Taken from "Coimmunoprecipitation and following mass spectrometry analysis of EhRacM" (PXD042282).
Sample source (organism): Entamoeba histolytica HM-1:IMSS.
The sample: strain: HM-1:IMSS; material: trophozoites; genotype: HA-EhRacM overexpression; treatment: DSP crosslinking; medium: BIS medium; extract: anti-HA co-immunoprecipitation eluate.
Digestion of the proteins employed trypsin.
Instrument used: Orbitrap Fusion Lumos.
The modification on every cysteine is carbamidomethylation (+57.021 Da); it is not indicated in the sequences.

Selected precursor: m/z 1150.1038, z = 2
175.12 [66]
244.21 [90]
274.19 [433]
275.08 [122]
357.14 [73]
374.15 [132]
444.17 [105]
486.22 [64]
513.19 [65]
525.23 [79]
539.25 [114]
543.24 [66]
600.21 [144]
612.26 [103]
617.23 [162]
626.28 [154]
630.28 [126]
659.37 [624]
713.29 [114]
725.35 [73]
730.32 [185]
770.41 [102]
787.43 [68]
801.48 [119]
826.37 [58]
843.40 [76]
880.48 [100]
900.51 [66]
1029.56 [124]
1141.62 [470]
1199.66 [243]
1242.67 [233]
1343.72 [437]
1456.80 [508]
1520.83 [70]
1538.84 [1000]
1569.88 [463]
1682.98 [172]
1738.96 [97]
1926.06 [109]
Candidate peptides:
* CNVDGAIIITTPQDVSLIDVR - 99%
Modified residues: only the fixed ones; Elemental formula: C98H167N27O34S; Precursor mass error: +1.8 ppm; Share of listed intensity explained: 53%; Bonds covered: 11 of 20; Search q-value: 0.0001
Annotated peaks: {"y1+ +R": 175.12, "y2+ +V": 274.19, "y7+": 801.48, "y10+ +PQD": 1141.62, "y11+ +T": 1242.67, "y12+ +T": 1343.72, "y13+ +I": 1456.80, "y14+ +I": 1569.88, "y15+ +I": 1682.98, "y18+ +DGA": 1926.06, "b2+ +CN": 275.08, "b3+ +V": 374.15, "b6+ +DGA": 617.23, "b7+ +I": 730.32, "b8+ +I": 843.40, "b6-NH3+": 600.21, "b7-NH3+": 713.29, "b8-NH3+": 826.37}